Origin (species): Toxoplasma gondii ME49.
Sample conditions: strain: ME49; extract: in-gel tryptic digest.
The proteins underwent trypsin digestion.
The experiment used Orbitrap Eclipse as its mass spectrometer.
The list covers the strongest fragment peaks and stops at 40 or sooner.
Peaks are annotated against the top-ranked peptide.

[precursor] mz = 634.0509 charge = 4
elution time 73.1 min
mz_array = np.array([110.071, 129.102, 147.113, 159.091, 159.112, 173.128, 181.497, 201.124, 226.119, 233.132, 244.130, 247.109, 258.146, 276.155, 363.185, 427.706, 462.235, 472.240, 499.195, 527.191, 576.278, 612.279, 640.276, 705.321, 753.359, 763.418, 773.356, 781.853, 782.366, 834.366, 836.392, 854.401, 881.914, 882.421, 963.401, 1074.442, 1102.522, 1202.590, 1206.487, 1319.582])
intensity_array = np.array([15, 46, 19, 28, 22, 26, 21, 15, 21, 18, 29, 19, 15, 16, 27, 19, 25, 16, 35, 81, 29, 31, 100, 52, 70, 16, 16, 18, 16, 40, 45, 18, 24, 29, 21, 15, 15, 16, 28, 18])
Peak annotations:
y1 +K: 147.113
y2 +E: 276.155
y3 +W: 462.235
y4 +N: 576.278
y5 +E: 705.321
y6 +E: 834.366
y7 +E: 963.401
y9 +DQ: 1206.487
y10 +I: 1319.582
y12^2 +DK: 781.853
y14^2 +TV: 881.914
y19^2: 1202.590
b18^3: 753.359
y1-H2O: 129.102
y2-H2O: 258.146
y8-NH3: 1074.442
b4-H2O: 527.191
b5-H2O: 640.276
b7-H2O: 854.401
b7-H2O^2: 427.706
int(TV-CO): 173.128
int(TV): 201.124
int(DK): 244.130
int(DKID): 472.240
imm(H): 110.071
imm(W): 159.091
y14^2+i: 882.421
Call: EYDHLITVDKIDQEEENWEK
ID confidence: 0.99
Mods: none
Elemental formula: C111H165N27O41
Calculated mass: 2532.1656 Da
Error: +3.5 ppm
Intensity explained: 73%
Source protein: glutamate--tRNA ligase (TGME49_263870, S8F214)
Location: 752-771
Species: Toxoplasma gondii
Observed mass: 2532.174 Da
Stretches of unproven order: Y2-I6, T7-V8, D9-K10, D12-Q13